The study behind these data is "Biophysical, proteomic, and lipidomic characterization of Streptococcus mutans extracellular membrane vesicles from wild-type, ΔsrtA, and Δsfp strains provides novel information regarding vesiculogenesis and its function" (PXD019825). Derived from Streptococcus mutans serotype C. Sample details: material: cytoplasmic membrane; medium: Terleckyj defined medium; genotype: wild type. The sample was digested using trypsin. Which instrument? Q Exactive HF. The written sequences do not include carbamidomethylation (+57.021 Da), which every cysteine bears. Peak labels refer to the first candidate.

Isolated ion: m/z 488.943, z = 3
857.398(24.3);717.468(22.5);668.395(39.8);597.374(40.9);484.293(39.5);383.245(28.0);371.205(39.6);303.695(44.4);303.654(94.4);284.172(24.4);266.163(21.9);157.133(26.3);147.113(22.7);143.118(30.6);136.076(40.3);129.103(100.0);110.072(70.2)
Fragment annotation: y1 (147.113) | y2 (284.172) | y3 (383.245) | b3 (371.205) | b4 (484.293) | b5 (597.374) | y1-18 (129.103) | y2-18 (266.163) | Imm-H (110.072)
Putative peptide: VRDIIAEGLDVHK - high, 99%
Mods: none
Backbone bonds with an ion: 6 of 12
Species: Streptococcus mutans
Neutral mass: 1463.807 Da